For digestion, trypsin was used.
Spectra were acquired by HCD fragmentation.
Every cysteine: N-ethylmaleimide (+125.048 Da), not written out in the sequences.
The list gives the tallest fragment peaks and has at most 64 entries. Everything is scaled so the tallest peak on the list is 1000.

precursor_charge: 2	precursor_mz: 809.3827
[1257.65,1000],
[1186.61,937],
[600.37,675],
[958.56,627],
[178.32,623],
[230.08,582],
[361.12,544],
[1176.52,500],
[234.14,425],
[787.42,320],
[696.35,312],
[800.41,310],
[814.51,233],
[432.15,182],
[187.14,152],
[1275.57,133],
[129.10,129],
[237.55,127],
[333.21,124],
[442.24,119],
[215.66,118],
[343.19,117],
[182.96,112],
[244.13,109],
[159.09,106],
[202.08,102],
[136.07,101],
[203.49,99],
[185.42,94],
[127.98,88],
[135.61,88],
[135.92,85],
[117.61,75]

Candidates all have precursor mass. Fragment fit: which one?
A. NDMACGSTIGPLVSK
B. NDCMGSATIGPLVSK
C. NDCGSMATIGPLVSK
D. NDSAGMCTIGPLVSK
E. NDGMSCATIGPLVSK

NDMACGSTIGPLVSK, option A.

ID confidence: high, 99%
Marked peaks:
129.10 y1-H2O
202.08 a2
230.08 b2
234.14 y2
333.21 y3
361.12 b3
432.15 b4
600.37 y6
814.51 y8
958.56 y10
1186.61 y11
1257.65 y12